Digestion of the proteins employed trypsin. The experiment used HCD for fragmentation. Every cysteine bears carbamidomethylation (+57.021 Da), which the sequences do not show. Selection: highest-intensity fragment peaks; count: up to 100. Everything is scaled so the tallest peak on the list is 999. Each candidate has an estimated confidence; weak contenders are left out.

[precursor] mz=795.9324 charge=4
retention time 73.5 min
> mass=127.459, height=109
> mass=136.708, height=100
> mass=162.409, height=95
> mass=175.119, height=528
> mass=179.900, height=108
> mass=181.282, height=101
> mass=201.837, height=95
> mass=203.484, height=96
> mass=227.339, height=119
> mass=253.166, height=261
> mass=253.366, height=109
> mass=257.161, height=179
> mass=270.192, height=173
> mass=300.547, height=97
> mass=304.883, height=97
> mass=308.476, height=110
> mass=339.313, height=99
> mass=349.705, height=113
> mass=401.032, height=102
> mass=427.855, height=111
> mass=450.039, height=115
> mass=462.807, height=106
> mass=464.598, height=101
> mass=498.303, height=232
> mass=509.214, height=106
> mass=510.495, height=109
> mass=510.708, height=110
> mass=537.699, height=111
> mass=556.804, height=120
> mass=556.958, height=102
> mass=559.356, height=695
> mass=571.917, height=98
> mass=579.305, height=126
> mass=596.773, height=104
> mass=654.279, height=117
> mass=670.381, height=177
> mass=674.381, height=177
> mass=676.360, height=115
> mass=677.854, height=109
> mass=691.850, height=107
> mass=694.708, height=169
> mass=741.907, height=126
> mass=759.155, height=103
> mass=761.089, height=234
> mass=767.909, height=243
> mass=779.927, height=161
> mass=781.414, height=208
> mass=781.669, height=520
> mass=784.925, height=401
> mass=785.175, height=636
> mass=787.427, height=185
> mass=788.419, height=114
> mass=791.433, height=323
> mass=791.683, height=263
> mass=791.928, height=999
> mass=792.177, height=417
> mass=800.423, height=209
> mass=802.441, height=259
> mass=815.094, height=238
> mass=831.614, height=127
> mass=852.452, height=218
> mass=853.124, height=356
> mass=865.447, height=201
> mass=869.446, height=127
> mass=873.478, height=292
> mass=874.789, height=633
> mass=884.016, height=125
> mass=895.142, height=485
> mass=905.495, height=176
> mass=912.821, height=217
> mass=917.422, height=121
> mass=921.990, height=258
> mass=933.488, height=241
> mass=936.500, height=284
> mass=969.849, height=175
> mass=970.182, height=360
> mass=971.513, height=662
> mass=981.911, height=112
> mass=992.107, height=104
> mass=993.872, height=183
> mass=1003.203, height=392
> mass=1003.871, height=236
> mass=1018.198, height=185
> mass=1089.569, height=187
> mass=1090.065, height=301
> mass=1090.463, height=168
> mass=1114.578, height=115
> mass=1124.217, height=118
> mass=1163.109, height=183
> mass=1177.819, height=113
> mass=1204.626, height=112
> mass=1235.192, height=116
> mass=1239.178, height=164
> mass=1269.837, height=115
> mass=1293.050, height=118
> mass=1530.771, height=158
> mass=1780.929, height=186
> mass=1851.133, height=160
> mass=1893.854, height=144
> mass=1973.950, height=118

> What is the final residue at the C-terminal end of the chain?
Arginine (R)

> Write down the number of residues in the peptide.
Peptide length = 28 residues.

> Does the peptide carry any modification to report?
No.

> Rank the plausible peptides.
LRLDQLTANSARLEVERDNLAQDLATVR (0.99)

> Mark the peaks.
175.119: y1 | 253.166: b2-NH3 | 257.161: y2-NH3 | 270.192: b2 | 498.303: b4 | 556.804: b10^2 | 559.356: y5 | 670.381: b12^2 | 674.381: y6 | 677.854: y12-NH3^2 | 791.433: b14^2 | 791.683: precursor-NH3^4 | 800.423: y14^2 | 802.441: y7 | 852.452: y23^3 | 873.478: y8 | 874.789: b23^3 | 895.142: y24^3 | 905.495: b16^2 | 933.488: y25^3 | 969.849: b26^3 | 970.182: b26^3 13C | 1089.569: b19-NH3^2 | 1090.065: b19-NH3^2 13C